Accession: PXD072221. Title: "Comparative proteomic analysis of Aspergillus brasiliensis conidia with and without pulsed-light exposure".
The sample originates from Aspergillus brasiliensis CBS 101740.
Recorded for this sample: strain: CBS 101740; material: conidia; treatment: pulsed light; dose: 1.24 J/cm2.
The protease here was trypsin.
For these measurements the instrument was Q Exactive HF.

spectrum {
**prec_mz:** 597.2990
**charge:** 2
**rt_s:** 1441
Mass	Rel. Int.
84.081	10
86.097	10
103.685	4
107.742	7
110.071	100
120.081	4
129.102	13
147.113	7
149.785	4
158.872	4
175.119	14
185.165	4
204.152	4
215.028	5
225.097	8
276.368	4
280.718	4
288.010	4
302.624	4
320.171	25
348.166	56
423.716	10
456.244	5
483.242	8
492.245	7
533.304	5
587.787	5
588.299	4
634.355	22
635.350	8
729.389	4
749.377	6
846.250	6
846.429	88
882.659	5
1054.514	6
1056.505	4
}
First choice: (pyro)-QVHPDTGISTR (prob. 0.99)
Modified residues: cyclisation to pyroglutamate on the N-terminus | Elemental formula: C50H80N16O18 | Calculated monoisotopic mass: 1192.5836 Da | Precursor mass error: -0.2 ppm | Share of listed intensity explained: 73% | Backbone bonds with an ion: 6 of 10 | Protein match: Histone H2B (ASPBRDRAFT_37648, A0A1L9V3J1) | Position in protein: 61-71
Ion assignments:
175.119	y1
533.304	y5
634.355	y6
749.377	y7
846.429	y8
423.716	y8^2
492.245	y9^2
348.166	b3
483.242	y9-H2O^2
320.171	a3
588.299	precursor-H2O^2
86.097	imm(L/I)
110.071	imm(H)